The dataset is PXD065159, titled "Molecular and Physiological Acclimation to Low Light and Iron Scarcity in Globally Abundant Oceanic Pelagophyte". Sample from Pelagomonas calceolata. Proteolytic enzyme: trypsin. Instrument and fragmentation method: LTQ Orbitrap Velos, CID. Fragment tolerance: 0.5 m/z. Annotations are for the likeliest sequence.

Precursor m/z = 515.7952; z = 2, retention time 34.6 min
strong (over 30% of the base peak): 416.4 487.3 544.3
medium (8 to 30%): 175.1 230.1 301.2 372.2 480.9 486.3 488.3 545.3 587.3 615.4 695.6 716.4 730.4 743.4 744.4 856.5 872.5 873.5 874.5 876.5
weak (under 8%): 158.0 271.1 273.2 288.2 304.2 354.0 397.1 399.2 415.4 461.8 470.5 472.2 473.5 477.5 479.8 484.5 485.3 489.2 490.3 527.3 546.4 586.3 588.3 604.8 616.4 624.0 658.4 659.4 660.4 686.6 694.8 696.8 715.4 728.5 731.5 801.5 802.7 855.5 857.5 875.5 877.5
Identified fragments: 175.1 [y1] | 416.4 [y3] | 544.3 [y4] | 659.4 [y5] | 730.4 [y6] | 301.2 [b1] | 372.2 [b2] | 487.3 [b3] | 615.4 [b4] | 728.5 [b5] | 856.5 [b6] | 399.2 [y3-NH3] | 527.3 [y4-NH3] | 587.3 [a4] | 488.3 [b3 13C] | 545.3 [y4 13C] | 616.4 [b4 13C] | 660.4 [y5 13C] | 731.5 [y6 13C] | 857.5 [b6 13C]
Proposed peptide: (tmt)-AADQIQR
Certainty: tentative, 40%
Alternatives: (tmt)-AADGAQLR - doubtful, 30%; (tmt)-AENAQLR - doubtful, 15%
Precursor neutral mass: 1029.576 Da